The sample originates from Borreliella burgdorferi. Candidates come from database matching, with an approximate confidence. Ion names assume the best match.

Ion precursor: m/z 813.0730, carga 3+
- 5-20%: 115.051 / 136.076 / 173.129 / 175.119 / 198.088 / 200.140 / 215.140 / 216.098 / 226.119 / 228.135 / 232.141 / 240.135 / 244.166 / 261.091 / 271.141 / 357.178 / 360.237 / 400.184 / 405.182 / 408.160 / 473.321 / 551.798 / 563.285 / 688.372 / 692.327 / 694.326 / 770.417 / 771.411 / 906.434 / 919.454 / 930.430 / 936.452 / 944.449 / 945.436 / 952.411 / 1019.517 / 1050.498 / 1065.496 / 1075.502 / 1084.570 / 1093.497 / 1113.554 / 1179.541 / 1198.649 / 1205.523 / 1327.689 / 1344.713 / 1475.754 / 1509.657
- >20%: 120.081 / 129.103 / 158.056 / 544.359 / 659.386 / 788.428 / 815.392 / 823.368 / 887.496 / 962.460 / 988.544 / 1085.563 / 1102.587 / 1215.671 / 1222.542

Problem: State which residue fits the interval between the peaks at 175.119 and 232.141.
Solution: The match is glycine (G): gap 57.022, residue mass 57.021.

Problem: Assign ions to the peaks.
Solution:
y1 +R	175.119
y2 +G	232.141
y3 +K	360.237
y4 +I	473.321
y5 +A	544.359
y6 +D	659.386
y7 +E	788.428
y8 +V	887.496
y9 +T	988.544
y10 +N	1102.587
y10++	551.798
y11 +I	1215.671
y12 +E	1344.713
y13 +M	1475.754
y18++	1019.517
b9	1093.497
b10 +E	1222.542
y7-H2O	770.417
y10-H2O	1084.570
y10-NH3	1085.563
y11-NH3	1198.649
y12-NH3	1327.689
a9	1065.496
int. NT-H2O	198.088
int. IN-CO	200.140
int. NT	216.098
int. IN	228.135
int. ME	261.091
int. EIN	357.178
int. EFM	408.160
imm. F	120.081
y7-H2O iso1	771.411

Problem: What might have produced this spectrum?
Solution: (+42.01)-N(+0.98)IEKGTEFMEINTVEDAIKGR
ID confidence: confident, 99%